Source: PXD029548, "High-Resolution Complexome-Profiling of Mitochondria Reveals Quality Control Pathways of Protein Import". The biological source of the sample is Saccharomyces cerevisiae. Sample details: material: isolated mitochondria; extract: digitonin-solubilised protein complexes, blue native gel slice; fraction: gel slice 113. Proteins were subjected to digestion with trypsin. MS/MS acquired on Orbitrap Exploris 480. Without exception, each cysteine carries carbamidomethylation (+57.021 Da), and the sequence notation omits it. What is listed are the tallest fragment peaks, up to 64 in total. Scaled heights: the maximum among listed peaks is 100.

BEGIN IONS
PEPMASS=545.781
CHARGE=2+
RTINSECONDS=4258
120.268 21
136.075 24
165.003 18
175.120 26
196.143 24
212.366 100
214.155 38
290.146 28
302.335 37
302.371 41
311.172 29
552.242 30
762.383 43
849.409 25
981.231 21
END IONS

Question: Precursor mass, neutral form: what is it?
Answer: Take the m/z, subtract 1.00728, multiply what remains by 2, and you get 1089.547 Da.

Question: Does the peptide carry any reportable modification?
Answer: No modifications to list.

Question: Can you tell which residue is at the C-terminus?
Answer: Arginine [R].

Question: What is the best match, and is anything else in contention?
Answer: QLSPIFDDR, 99%

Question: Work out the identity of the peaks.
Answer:
  175.120 y1
  214.155 a2
  290.146 y2
  311.172 b3-H2O
  552.242 y4
  762.383 y6
  849.409 y7

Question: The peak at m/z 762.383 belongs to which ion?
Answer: That peak, m/z 762.383, is y6: the last 6 residues (PIFDDR), charge 1+.

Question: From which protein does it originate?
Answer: DNA-directed RNA polymerase, mitochondrial (RPO41, P13433), residues 1036 to 1044.